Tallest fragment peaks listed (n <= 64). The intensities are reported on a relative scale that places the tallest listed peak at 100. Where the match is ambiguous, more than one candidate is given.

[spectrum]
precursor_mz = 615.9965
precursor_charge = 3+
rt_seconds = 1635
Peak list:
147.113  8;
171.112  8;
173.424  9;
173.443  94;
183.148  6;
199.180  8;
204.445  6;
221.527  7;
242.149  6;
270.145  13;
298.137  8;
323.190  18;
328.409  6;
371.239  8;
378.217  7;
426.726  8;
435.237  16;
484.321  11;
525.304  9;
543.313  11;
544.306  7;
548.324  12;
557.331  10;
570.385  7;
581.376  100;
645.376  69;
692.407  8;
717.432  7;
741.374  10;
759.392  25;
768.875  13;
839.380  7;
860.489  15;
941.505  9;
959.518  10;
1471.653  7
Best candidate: DSIKVSELSNQPLIM[+15.9949]R [fairly confident]
Theoretical neutral mass: 1844.9666 Da | Mass error: +0.6 ppm | Share of listed intensity explained: 55% | Backbone bonds with an ion: 6 of 15 | Protein match: Transcriptional regulator, LysR family (CD630_17980, Q187A8) | Protein positions: 177-192 | Order not shown by the fragments: D1-V5, S6-E7, L8-S9, N10-Q11, I14-R16
Peak annotations: {"298.137": "b(3)-H2O", "323.190": "y(5) 2+", "371.239": "y(3)-CH4SO", "435.237": "y(3)", "484.321": "y(4)-CH4SO", "525.304": "b(5)-H2O", "543.313": "b(5)", "544.306": "y(9) 2+", "548.324": "y(4)", "581.376": "y(5)-CH4SO", "645.376": "y(5)", "741.374": "b(7)-H2O", "759.392": "b(7)", "941.505": "b(9)-H2O", "959.518": "b(9)"}

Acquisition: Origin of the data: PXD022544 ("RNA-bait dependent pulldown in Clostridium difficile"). Sample species: Clostridioides difficile 630. Conditions of this sample: strain: 630; material: cell lysate; extract: RNA-bait pull-down eluate (streptavidin beads). Proteins were cut into peptides with trypsin. The peptide ions were fragmented by HCD; the mass spectrometer was Orbitrap Fusion.